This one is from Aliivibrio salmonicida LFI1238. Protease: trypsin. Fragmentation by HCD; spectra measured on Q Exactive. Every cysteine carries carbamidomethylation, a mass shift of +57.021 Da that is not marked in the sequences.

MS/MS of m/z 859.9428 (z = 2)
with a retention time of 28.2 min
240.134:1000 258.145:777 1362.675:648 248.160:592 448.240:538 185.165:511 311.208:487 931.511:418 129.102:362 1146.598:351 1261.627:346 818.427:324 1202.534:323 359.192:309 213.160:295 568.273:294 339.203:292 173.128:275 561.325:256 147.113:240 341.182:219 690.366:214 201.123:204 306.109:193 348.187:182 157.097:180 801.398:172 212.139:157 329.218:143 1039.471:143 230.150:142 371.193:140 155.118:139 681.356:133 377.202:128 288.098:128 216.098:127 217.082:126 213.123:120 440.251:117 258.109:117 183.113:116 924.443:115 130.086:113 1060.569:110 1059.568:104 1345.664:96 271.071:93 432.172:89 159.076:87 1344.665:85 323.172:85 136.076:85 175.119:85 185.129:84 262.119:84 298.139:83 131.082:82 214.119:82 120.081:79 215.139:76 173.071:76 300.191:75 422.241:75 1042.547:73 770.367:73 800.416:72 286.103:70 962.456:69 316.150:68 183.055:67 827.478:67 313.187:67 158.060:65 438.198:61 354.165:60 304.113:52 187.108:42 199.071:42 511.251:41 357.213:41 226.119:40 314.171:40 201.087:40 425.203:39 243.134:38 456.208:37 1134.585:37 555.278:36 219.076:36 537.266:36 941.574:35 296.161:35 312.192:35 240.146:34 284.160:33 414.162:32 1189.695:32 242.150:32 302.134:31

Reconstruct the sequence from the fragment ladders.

Precursor neutral mass is 1717.871 Da (m/z 859.9428, charge state 2+).

y-ion ladder, read starting at the C-terminus, from H2O plus a proton (19.018):
y1 147.113: +128.095 = K
y2 248.160: +101.047 = T
y3 377.202: +129.042 = E
y4 448.240: +71.038 = A
y5 561.325: +113.085 = L/I
y6 690.366: +129.041 = E
y7 818.427: +128.061 = Q
y8 931.511: +113.084 = L/I
y9 1059.568: +128.057 = Q
y10 1146.598: +87.030 = S
y11 1261.627: +115.029 = D
y12 1362.675: +101.048 = T
The last y ion falls 356.20 short of MH+, which corresponds to residues not identified by this step

b ions, from the N-terminus, starting at a proton (1.007):
b(n) 157.097: +156.090 = perhaps R, or G + V (order unknown)
b(n) 258.145: +101.048 = T
b(n) 357.213: +99.068 = V

These steps get as far as <156.090>TVTDSQLQELAETK, leaving the gaps open. Each L may be isoleucine.

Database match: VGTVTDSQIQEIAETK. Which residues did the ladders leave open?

VG accounts for the 156.090 gap (calc. 156.090).
The whole peptide comes to 1717.873 Da, against 1717.871 measured.

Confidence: 99%
What each peak is:
a2 129.10
y1-NH3 130.09
GT-CO internal 131.08
y1 147.11
b2 157.10
GT internal 159.08
TV-CO internal 173.13
TV-H2O internal 183.11
IA internal 185.13
TD-H2O internal 199.07
AE internal 201.09
TV internal 201.12
EI-CO internal 215.14
SQ internal 216.10
TD internal 217.08
a3 230.15
b3-H2O 240.13
QI internal 242.15
EI internal 243.13
y2 248.16
QE internal 258.11
b3 258.15
TDS-H2O internal 286.10
EIA-H2O internal 296.16
VTD-H2O internal 298.14
AET internal 302.13
TDS internal 304.11
EIA internal 314.17
VTD internal 316.15
a4 329.22
b4-H2O 339.20
b4 357.21
y3-H2O 359.19
IQE internal 371.19
y3 377.20
TDSQ internal 432.17
b5-H2O 440.25
y4 448.24
b6-H2O 555.28
y5 561.33
y6 690.37
b8-H2O 770.37
y7-H2O 800.42
y7-NH3 801.40
y7 818.43
y8 931.51
y9-NH3 1042.55
y9 1059.57
y9 M+1 1060.57
y10 1146.60
y11 1261.63
y12-H2O 1344.67
y12-H2O M+1 1345.66
y12 1362.68